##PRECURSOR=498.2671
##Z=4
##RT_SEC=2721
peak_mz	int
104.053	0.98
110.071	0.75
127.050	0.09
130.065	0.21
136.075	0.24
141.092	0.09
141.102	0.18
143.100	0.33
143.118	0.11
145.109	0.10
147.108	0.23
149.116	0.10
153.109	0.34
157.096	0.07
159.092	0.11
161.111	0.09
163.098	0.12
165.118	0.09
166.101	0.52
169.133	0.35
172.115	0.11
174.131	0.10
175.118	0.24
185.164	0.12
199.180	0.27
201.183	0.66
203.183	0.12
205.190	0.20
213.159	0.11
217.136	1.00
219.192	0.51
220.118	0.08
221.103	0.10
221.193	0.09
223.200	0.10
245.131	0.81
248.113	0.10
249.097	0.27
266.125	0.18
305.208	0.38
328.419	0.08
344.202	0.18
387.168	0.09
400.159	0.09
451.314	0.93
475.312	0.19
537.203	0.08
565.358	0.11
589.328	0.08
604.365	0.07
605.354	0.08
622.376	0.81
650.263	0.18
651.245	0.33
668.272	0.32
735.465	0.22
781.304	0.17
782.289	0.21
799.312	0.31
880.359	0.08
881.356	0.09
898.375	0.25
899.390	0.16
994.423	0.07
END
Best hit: QHSNSNMVIMLIGNK(itraq8) 0.99
Modified residues: an iTRAQ 8-plex tag on K15
Elemental formula: C77[13C]7H144N25[15N]O25S2
Calculated mass: 1989.0443 Da
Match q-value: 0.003
Identified fragments:
| m/z | ion |
|---|---|
| 104.053 | Imm-M |
| 110.071 | Imm-H |
| 185.164 | int. VI-CO |
| 213.159 | int. VI |
| 217.136 | int. IM-CO |
| 245.131 | int. IM |
| 248.113 | b2-H2O+ |
| 249.097 | b2-NH3+ |
| 266.125 | b2+ |
| 400.159 | b7++ |
| 451.314 | y1+ |
| 537.203 | b5-NH3+ |
| 565.358 | y2+ |
| 604.365 | y3-H2O+ |
| 605.354 | y3-NH3+ |
| 622.376 | y3+ |
| 650.263 | b6-H2O+ |
| 651.245 | b6-NH3+ |
| 668.272 | b6+ |
| 735.465 | y4+ |
| 781.304 | b7-H2O+ |
| 782.289 | b7-NH3+ |
| 799.312 | b7+ |
| 880.359 | b8-H2O+ |
| 881.356 | b8-NH3+ |
| 898.375 | b8+ |

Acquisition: Enzymatic digestion was performed using trypsin. These spectra were measured on Q Exactive.